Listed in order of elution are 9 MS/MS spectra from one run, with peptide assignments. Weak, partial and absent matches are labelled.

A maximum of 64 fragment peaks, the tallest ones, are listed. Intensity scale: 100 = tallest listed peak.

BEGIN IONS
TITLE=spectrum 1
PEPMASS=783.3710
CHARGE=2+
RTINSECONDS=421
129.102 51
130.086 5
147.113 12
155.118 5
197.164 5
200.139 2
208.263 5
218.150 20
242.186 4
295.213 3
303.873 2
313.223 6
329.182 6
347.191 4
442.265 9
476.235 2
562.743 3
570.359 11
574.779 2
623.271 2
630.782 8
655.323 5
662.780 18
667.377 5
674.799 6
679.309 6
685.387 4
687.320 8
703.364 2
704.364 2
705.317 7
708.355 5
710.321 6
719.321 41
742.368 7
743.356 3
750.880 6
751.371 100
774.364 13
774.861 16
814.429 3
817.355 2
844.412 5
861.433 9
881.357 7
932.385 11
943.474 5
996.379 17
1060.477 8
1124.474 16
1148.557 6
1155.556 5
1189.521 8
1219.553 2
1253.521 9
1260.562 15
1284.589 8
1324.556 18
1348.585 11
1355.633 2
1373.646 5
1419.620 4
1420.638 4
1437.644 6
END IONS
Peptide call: KLAEKDEEM[Oxidation]EQ[Deamidated]AK
Certainty: very strong
Not ruled out: none found
Residues whose order the peaks leave open: none
What each peak is: 147.113 is y1, 218.150 is y2, 347.191 is y3, 476.235 is y4, 623.271 is y5, 881.357 is y7, 996.379 is y8, 1124.474 is y9, 562.743 is y9++, 1253.521 is y10, 1324.556 is y11, 662.780 is y11++, 1437.644 is y12, 719.321 is y12++, 242.186 is b2, 313.223 is b3, 442.265 is b4, 570.359 is b5, 685.387 is b6, 814.429 is b7, 943.474 is b8, 1219.553 is b10, 1348.585 is b11, 674.799 is b11++, 1419.620 is b12, 710.321 is b12++, 129.102 is y1-H2O, 130.086 is y1-NH3, 200.139 is y2-H2O, 329.182 is y3-H2O, 817.355 is y7-CH4SO, 932.385 is y8-CH4SO, 1060.477 is y9-CH4SO, 1189.521 is y10-CH4SO, 1260.562 is y11-CH4SO, 630.782 is y11-CH4SO++, 1373.646 is y12-CH4SO, 687.320 is y12-CH4SO++, 295.213 is b3-H2O, 667.377 is b6-H2O, 1155.556 is b10-CH4SO, 1284.589 is b11-CH4SO, 1355.633 is b12-CH4SO, 751.371 is p-CH4SO++, 774.364 is p-H2O++, 774.861 is p-NH3++

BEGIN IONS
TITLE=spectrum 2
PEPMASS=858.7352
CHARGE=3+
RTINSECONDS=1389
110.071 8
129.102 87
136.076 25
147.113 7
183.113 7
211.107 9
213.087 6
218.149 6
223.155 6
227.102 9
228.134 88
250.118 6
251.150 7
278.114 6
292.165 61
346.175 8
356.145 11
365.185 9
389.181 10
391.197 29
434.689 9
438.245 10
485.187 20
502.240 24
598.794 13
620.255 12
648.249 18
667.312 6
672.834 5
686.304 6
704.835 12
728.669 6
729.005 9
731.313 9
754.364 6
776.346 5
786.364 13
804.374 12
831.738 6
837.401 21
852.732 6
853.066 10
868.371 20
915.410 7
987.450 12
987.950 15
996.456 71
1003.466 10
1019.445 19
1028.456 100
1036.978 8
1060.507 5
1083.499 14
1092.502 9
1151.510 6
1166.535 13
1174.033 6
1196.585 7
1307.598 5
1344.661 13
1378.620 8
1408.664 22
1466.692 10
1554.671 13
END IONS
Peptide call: LNYKPEEEYPDLSKHNN[Deamidated]HM[Oxidation]AK
Certainty: moderate
Not ruled out: LNYKPEEEYPDLSKHN[Deamidated]NHM[Oxidation]AK - very weak
Too few site-determining ions to place the modification firmly.
Protein match: Creatine kinase M-type (CKM, P06732)
Protein positions: 12-32
What each peak is (first sequence): 147.113 is y1, 218.149 is y2, 365.185 is y3, 502.240 is y4, 731.313 is y6, 868.371 is y7, 434.689 is y7++, 1083.499 is y9, 1196.585 is y10, 598.794 is y10++, 1408.664 is y12, 704.835 is y12++, 786.364 is y13++, 915.410 is y15++, 1028.456 is y17++, 1092.502 is y18++, 728.669 is y18+++, 1174.033 is y19++, 228.134 is b2, 391.197 is b3, 1003.466 is b8, 1166.535 is b9, 1378.620 is b11, 1036.978 is b17++, 129.102 is y1-H2O, 438.245 is y4-CH4SO, 667.312 is y6-CH4SO, 804.374 is y7-CH4SO, 1344.661 is y12-CH4SO, 672.834 is y12-CH4SO++, 754.364 is y13-CH4SO++, 996.456 is y17-CH4SO++, 1019.445 is y17-H2O++, 1060.507 is y18-CH4SO++, 211.107 is b2-NH3, 837.401 is p-CH4SO+++, 852.732 is p-H2O+++, 853.066 is p-NH3+++, 213.087 is int PD, 227.102 is int PE, 250.118 is int NY-CO, 278.114 is int NY, 292.165 is int YK, 356.145 is int PEE, 485.187 is int PEEE, 648.249 is int PEEEY, 110.071 is immonium H, 136.076 is immonium Y, 729.005 is y18+++ 13C

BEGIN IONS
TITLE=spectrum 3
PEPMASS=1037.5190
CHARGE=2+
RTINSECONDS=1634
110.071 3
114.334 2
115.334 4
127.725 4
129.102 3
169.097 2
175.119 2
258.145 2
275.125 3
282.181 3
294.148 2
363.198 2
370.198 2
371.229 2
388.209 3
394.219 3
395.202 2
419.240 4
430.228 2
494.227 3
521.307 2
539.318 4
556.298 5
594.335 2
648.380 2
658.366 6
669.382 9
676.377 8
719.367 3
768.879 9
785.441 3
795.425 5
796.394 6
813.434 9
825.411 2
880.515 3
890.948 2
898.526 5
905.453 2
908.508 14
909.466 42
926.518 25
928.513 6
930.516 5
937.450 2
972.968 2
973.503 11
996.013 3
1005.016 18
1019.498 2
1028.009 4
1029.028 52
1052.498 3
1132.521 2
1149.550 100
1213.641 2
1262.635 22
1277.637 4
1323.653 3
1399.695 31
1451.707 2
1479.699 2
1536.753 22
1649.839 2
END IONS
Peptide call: AKGHSLSDGLEEVQKAEM[Oxidation]K at M+1
Certainty: strong
Not ruled out: none found
Protein match: Metaxin-2 (MTX2, O75431)
Protein positions: 94-112
Residues whose order the peaks leave open: A1-K2, G3-H4, S5-L6, S7-D8, G9-V13, A16-E17, M18-K19
What each peak is: 294.148 is y2, 494.227 is y4, 1277.637 is y11, 1479.699 is y13, 937.450 is y17++, 394.219 is b4, 594.335 is b6, 796.394 is b8, 1323.653 is b13, 1451.707 is b14, 129.102 is y1-H2O, 430.228 is y4-CH4SO, 1213.641 is y11-CH4SO, 905.453 is y17-CH4SO++, 1005.016 is p-CH4SO++, 1028.009 is p-H2O++, 110.071 is immonium H

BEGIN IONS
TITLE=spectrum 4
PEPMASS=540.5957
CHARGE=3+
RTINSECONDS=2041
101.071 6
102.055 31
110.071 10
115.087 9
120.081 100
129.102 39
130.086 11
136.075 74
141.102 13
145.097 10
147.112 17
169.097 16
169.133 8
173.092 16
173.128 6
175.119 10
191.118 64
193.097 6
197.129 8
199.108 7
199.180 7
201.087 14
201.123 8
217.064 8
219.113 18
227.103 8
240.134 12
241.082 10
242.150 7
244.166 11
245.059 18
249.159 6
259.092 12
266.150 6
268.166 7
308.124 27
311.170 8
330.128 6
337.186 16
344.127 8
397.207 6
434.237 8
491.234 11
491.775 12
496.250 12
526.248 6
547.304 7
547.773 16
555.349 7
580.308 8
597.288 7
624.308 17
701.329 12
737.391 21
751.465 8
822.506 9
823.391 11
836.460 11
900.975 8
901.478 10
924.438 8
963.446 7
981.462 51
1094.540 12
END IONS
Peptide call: AFSGYLGTDQSKW[Dioxidation]K
Certainty: strong
Not ruled out: none found
Protein match: S-formylglutathione hydrolase (ESD, P10768)
Protein positions: 187-200
Residues whose order the peaks leave open: A1-F2, S3-Y5, D9-Q10, S11-W13
What each peak is: 147.112 is y1, 580.308 is y4, 823.391 is y6, 924.438 is y7, 981.462 is y8, 491.234 is y8++, 1094.540 is y9, 547.773 is y9++, 701.329 is y12++, 219.113 is b2, 129.102 is y1-H2O, 130.086 is y1-NH3, 963.446 is y8-H2O, 191.118 is a2, 308.124 is int SGY, 101.071 is immonium Q, 120.081 is immonium F, 136.075 is immonium Y

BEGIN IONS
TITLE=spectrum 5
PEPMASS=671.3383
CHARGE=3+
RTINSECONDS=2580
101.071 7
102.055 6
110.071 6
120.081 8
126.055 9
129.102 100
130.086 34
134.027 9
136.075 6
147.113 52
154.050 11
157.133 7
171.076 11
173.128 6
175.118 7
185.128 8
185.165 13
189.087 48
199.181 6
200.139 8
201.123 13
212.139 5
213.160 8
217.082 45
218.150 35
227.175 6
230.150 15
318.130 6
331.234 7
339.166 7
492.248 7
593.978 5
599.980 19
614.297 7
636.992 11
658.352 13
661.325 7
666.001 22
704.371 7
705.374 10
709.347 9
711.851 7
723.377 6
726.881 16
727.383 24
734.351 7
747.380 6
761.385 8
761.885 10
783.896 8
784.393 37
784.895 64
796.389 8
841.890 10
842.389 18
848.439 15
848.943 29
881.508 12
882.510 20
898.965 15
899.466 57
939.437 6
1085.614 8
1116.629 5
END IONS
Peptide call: no reliable match

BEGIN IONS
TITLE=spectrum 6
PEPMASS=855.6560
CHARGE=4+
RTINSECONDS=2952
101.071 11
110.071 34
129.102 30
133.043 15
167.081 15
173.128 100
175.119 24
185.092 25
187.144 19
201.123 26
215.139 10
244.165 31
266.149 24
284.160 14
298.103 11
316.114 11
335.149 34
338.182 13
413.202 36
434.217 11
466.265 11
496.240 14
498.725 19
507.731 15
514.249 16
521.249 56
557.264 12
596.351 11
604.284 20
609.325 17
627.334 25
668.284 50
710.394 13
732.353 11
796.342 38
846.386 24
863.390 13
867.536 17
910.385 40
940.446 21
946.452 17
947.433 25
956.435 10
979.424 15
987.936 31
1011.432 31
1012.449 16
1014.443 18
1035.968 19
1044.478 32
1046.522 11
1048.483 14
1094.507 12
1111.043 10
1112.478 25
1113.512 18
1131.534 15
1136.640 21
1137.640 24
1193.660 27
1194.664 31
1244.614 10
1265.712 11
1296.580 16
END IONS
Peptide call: SLPSVETLGC[Carbamidomethyl]TSVIC[Carbamidomethyl]SDKTGTLTTNQM[Oxidation]SVC[Carbamidomethyl]R at M+1
Certainty: strong
Not ruled out: none found
Residues whose order the peaks leave open: S1-L2, P3-L8, G9-V13, C15-L22
What each peak is: 175.119 is y1, 335.149 is y2, 434.217 is y3, 521.249 is y4, 668.284 is y5, 796.342 is y6, 910.385 is y7, 1011.432 is y8, 1112.478 is y9, 987.936 is y17++, 1044.478 is y18++, 1296.580 is y23++, 201.123 is b2, 846.386 is y7-CH4SO, 947.433 is y8-CH4SO, 1048.483 is y9-CH4SO, 604.284 is y10-H2O++, 979.424 is y17-NH3++, 1035.968 is y18-NH3++, 466.265 is b5-H2O, 173.128 is a2, 167.081 is int PS-H2O, 185.092 is int PS, 187.144 is int TL-CO, 215.139 is int TL, 266.149 is int PSV-H2O, 284.160 is int PSV, 413.202 is int PSVE, 514.249 is int PSVET, 627.334 is int PSVETL, 101.071 is immonium Q, 133.043 is immonium C(cam)

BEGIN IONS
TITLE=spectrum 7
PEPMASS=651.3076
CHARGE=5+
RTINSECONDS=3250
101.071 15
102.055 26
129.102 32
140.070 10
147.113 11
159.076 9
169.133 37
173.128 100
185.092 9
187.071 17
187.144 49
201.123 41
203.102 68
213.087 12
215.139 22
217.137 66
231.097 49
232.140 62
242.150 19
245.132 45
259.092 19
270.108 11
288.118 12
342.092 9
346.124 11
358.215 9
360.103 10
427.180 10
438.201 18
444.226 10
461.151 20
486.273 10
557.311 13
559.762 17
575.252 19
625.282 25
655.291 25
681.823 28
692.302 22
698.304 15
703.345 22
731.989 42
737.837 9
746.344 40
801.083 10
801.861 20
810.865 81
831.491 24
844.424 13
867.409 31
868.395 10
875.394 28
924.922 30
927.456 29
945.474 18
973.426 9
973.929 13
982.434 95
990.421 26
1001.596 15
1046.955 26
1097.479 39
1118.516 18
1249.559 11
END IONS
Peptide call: IMLQATGETITEDDIEELMKDGDKNNDGR at M+1
Certainty: very strong
Not ruled out: none found
Protein match: Troponin C, slow skeletal and cardiac muscles (TNNC1, P63316)
Protein positions: 119-147
Residues whose order the peaks leave open: I1-M2, T6-E8, G22-D23, N25-D27, G28-R29
What each peak is: 232.140 is y2, 575.252 is y5, 703.345 is y6, 875.394 is y8, 438.201 is y8++, 990.421 is y9, 1118.516 is y10, 559.762 is y10++, 1249.559 is y11, 625.282 is y11++, 681.823 is y12++, 746.344 is y13++, 810.865 is y14++, 867.409 is y15++, 924.922 is y16++, 982.434 is y17++, 655.291 is y17+++, 1046.955 is y18++, 698.304 is y18+++, 1097.479 is y19++, 731.989 is y19+++, 245.132 is b2, 358.215 is b3, 486.273 is b4, 557.311 is b5, 844.424 is b8, 945.474 is b9, 737.837 is y13-NH3++, 801.861 is y14-H2O++, 973.426 is y17-H2O++, 973.929 is y17-NH3++, 927.456 is b9-H2O, 217.137 is a2, 159.076 is int TG, 187.071 is int GE, 187.144 is int TI-CO, 203.102 is int ET-CO, 213.087 is int ET-H2O, 215.139 is int TI, 231.097 is int ET, 242.150 is int LQ, 259.092 is int EE, 270.108 is int TGE-H2O, 288.118 is int TGE, 342.092 is int EDD-H2O, 346.124 is int TED, 360.103 is int EDD, 444.226 is int MLQA, 461.151 is int TEDD, 101.071 is immonium Q, 102.055 is immonium E

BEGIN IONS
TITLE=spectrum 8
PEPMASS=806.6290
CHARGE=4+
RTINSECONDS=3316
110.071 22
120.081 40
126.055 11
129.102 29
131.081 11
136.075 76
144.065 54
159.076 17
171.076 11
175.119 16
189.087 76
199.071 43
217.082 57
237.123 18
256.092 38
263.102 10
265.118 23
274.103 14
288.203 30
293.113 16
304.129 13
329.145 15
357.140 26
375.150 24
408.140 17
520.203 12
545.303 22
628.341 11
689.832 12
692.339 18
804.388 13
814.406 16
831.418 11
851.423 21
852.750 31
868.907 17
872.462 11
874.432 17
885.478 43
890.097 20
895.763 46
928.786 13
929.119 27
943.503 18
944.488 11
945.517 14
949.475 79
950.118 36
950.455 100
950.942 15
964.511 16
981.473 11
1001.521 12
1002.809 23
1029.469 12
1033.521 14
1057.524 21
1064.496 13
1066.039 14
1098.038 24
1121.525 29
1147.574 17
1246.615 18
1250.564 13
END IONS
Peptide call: DTGTYEDFVEGLRVFDKEGN[Deamidated]GTVM[Oxidation]GAELR at M+1
Certainty: strong
Not ruled out: none found
Protein match: Myosin light chain 3 (MYL3, P08590)
Protein positions: 126-154
Residues whose order the peaks leave open: D1-T2, G11-D16, G21-V23, G25-E27
What each peak is: 175.119 is y1, 288.203 is y2, 545.303 is y5, 692.339 is y6, 949.475 is y9, 1064.496 is y10, 1121.525 is y11, 1250.564 is y12, 689.832 is y13++, 1033.521 is y19++, 1098.038 is y20++, 1147.574 is y21++, 814.406 is y22+++, 852.750 is y23+++, 895.763 is y24+++, 950.118 is y25+++, 1002.809 is y27+++, 217.082 is b2, 274.103 is b3, 375.150 is b4, 628.341 is y6-CH4SO, 885.478 is y9-CH4SO, 1057.524 is y11-CH4SO, 1001.521 is y19-CH4SO++, 1066.039 is y20-CH4SO++, 199.071 is b2-H2O, 256.092 is b3-H2O, 357.140 is b4-H2O, 520.203 is b5-H2O, 189.087 is a2, 131.081 is int TG-CO, 159.076 is int TG, 237.123 is int TY-CO, 263.102 is int DF, 265.118 is int TY, 293.113 is int YE, 408.140 is int YED, 120.081 is immonium F, 136.075 is immonium Y, 950.455 is y25+++ 13C

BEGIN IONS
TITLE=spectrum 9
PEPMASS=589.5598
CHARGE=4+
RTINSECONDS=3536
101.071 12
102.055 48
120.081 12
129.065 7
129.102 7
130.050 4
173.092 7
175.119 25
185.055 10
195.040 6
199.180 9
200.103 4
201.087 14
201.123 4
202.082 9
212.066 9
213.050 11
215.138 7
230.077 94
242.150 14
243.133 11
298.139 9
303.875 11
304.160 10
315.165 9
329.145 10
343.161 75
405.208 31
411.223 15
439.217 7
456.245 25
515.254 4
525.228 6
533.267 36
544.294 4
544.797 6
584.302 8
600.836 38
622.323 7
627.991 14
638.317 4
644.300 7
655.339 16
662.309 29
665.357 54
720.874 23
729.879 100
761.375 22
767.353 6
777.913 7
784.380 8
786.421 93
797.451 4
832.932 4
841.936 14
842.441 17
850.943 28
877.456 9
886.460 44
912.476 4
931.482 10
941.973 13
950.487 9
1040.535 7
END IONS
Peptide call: N[Deamidated]NLLQAELEELRAVVEQTER
Certainty: weak
Not ruled out: NN[Deamidated]LLQAELEELRAVVEQTER - weak
Too few site-determining ions to place the modification firmly.
What each peak is (first sequence): 175.119 is y1, 304.160 is y2, 405.208 is y3, 533.267 is y4, 662.309 is y5, 761.375 is y6, 931.482 is y8, 544.294 is y9++, 600.836 is y10++, 665.357 is y11++, 729.879 is y12++, 786.421 is y13++, 850.943 is y14++, 886.460 is y15++, 950.487 is y16++, 230.077 is b2, 343.161 is b3, 456.245 is b4, 584.302 is b5, 655.339 is b6, 784.380 is b7, 515.254 is y4-H2O, 644.300 is y5-H2O, 842.441 is y7-H2O, 720.874 is y12-H2O++, 777.913 is y13-NH3++, 841.936 is y14-H2O++, 877.456 is y15-H2O++, 941.973 is y16-NH3++, 212.066 is b2-H2O, 213.050 is b2-NH3, 439.217 is b4-NH3, 638.317 is b6-NH3, 767.353 is b7-NH3, 202.082 is a2, 315.165 is a3, 173.092 is int AE-CO, 200.103 is int QA, 201.087 is int AE, 215.138 is int EL-CO, 242.150 is int LQ, 243.133 is int EL, 329.145 is int QAE, 101.071 is immonium Q, 102.055 is immonium E

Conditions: Taxon: Homo sapiens. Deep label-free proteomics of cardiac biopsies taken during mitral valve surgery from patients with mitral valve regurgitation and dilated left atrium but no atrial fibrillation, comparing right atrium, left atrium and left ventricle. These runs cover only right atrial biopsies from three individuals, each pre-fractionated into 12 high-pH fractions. The enzyme used for digestion was trypsin. Fragmentation was carried out by HCD, with Q Exactive as the instrument.